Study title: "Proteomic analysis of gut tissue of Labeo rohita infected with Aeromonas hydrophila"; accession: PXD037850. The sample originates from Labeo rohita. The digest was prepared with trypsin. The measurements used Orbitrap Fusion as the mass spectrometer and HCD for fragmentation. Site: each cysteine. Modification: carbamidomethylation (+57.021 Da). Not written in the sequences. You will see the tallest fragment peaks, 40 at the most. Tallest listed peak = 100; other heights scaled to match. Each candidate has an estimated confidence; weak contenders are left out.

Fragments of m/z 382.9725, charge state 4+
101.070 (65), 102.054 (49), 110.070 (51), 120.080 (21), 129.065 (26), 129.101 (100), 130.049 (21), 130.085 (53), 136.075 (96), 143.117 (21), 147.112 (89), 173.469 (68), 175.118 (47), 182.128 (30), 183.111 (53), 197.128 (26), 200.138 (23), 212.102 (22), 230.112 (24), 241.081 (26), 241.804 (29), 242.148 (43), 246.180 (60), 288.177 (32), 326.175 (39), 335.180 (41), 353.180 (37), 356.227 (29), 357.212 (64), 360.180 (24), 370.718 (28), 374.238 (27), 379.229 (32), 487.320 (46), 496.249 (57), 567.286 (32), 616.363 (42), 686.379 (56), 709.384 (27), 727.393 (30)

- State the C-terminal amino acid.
  Lysine [K].

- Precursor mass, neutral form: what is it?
  Subtract 1.00728 from the m/z and multiply the result by 4: 1527.861 Da.

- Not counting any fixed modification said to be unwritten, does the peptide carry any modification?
  Modifications to report: none.

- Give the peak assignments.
  147.112: y(1)
246.180: y(2)
374.238: y(3)
487.320: y(4)
616.363: y(5)
129.101: b(2)++
130.085: y(1)-NH3
356.227: y(3)-H2O
357.212: y(3)-NH3
727.393: y(6)-NH3
101.070: immonium Q
102.054: immonium E

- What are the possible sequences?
  - KKAESQLQELQVK [0.99]

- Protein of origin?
  Myosin-9 (H4Q32_011762, A0ABQ8ML25), residues 1217 to 1229.

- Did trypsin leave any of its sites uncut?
  2 in total, after K1 and K2.

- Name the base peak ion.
  m/z 129.101 is assigned as b(2)++, that is, the first 2 residues (KK), charge 2+.